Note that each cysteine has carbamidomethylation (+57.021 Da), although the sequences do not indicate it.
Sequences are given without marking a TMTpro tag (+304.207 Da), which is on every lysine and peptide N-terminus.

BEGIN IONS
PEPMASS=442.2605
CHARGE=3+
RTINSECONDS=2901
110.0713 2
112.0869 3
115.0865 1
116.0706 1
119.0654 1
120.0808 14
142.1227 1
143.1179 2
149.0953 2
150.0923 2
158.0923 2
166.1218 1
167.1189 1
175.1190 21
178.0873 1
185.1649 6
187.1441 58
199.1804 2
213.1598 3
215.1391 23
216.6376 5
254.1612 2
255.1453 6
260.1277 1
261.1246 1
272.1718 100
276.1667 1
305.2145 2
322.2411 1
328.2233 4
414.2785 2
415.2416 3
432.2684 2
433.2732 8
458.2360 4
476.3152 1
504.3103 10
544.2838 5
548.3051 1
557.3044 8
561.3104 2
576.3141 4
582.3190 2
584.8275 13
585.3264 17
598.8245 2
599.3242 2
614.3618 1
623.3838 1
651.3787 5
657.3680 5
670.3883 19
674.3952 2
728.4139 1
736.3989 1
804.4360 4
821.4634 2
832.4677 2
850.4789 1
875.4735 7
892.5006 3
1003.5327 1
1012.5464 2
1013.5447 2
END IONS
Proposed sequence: QAFLETRR
Posterior probability: 99%
Also possible: -
Mods: only the fixed ones; Calculated mass: 1323.7584 Da; Error: +1.0 ppm; Bonds covered: 6 of 7; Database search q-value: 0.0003; From protein: Adenylate cyclase type 8 (Adcy8, P97490); Protein positions: 346-353; Observed mass: 1323.760 Da; Stretches of unproven order: T6-R7
Peaks accounted for:
ion	m/z
y1	175.1190
immonium F	120.0808
b2	504.3103
b1	433.2732
y7-NH3	875.4735
y5-NH3	657.3680
y4-NH3	544.2838
b3	651.3787
y3^2	216.6376
y6-NH3	804.4360
immonium R-NH3	112.0869
y3-NH3	415.2416
y7	892.5006
y3	432.2684
whole tag	305.2145
y5	674.3952
y4	561.3104
y1-NH3	158.0923
y6	821.4634
a2	476.3152
a3	623.3838

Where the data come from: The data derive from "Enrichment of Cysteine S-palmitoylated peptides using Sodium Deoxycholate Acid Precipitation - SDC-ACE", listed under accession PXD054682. The study's record names Acyrthosiphon pisum and Mus musculus. Recorded for this sample: material: tissue membrane protein fraction (pooled TMT mix of six tissues); tmt channels: kidney, heart, brain, liver, brown adipose tissue, white adipose tissue (2 replicates each), tissue mixture; extract: SDC-ACE enriched de-palmitoylated peptides; method: TMTpro labelling, high pH RP fractionation, Orbitrap Exploris 480, HCD; fraction: high pH fraction 05. The digesting enzyme was trypsin. Fragmented using HCD.